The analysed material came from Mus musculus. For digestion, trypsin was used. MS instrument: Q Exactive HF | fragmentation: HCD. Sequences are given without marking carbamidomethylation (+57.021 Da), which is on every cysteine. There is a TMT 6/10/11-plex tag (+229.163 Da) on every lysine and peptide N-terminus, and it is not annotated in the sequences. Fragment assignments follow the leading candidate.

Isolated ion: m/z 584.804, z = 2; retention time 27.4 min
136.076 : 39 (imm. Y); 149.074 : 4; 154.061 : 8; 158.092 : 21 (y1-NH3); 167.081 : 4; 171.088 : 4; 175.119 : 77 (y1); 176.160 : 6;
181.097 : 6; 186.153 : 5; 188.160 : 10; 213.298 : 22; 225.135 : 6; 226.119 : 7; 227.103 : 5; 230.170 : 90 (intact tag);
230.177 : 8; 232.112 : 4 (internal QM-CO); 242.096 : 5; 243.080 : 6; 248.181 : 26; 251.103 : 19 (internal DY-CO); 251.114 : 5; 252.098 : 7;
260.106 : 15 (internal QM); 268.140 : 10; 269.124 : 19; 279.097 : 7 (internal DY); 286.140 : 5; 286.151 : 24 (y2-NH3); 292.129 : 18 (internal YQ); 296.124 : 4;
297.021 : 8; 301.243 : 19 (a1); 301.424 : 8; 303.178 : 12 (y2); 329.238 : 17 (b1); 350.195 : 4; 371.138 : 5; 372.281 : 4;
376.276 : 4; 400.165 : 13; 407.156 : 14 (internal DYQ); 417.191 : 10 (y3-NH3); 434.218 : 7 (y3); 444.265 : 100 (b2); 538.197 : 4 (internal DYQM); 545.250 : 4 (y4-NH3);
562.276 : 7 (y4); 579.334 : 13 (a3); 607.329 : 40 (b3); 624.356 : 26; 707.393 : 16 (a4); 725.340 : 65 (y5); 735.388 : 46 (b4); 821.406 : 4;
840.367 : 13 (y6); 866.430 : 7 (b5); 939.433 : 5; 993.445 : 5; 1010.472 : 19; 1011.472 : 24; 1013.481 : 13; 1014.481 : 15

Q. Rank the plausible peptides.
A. VDYQMQR
How sure: high

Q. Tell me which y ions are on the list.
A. y1, y2, y3, y4, y5 and y6.

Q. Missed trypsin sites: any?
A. No missed cleavages.